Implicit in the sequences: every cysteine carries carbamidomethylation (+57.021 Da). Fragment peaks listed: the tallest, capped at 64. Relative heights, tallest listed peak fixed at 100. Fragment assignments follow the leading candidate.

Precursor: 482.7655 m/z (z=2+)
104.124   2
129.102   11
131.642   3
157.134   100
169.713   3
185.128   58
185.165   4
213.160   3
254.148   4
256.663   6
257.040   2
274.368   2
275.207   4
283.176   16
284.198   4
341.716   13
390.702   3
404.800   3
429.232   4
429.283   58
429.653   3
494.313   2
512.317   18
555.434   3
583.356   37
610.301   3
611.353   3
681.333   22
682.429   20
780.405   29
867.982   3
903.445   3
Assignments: y1-H2O = 129.102, a2 = 157.134, b2 = 185.128, int LV-CO = 185.165, int LV = 213.160, y5-H3PO4++ = 256.663, y2 = 275.207, int PGK = 283.176, b3 = 284.198, y7-H3PO4++ = 341.716, y7++ = 390.702, y4 = 429.283, y5-H3PO4 = 512.317, y6-H3PO4 = 583.356, y5 = 610.301, y6 = 681.333, y7-H3PO4 = 682.429, y7 = 780.405
Sequence: ALVAT(ph)PGKK (confidence 0.99)
Modifications: phosphorylation on T5
Molecular formula: C40H74N11O14P
Share of listed intensity explained: 91%
Bonds covered: 5 of 8
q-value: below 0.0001
Stretches of unproven order: A1-L2, P6-G7

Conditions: The sample is from Homo sapiens. Proteins were digested with trypsin. Instrument and fragmentation method: Q Exactive Plus, HCD.